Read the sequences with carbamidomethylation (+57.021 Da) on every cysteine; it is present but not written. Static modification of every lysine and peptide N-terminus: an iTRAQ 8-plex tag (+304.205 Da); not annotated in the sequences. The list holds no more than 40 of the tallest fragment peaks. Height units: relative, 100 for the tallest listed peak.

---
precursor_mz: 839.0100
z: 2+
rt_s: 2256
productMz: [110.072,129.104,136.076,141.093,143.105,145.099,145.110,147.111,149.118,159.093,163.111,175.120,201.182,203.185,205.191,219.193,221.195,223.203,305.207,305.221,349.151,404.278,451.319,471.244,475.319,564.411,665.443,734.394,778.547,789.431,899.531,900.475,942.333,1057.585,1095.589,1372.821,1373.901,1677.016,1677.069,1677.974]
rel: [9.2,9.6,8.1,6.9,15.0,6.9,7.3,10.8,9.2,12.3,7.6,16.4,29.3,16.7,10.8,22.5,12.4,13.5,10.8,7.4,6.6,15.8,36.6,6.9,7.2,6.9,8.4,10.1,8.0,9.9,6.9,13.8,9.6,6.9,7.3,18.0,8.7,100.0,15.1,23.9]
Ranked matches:
1) VNSFFITLK, highly likely
Modifications: only the fixed ones | Theoretical neutral mass: 1676.0123 Da | Precursor error: -4.1 ppm | Explained intensity: 31% | From protein: Apolipoprotein A-IV (APOA4, M3W955) | Location: 351-359 | Protein's organism: Felis catus | Measured neutral mass: 1676.005 Da | Residues the ladder does not order: N2-F5
Peak labels:
m/z 1677.016: prec
m/z 451.319: y1
m/z 404.278: b1
m/z 665.443: y3
m/z 778.547: y4
m/z 564.411: y2

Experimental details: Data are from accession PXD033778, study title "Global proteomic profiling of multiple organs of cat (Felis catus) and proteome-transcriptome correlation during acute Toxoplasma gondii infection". Organism of origin: Felis catus. Sample details: time: 7 days post-infection. The protein sample was treated with trypsin for digestion. Instrument | TripleTOF 5600.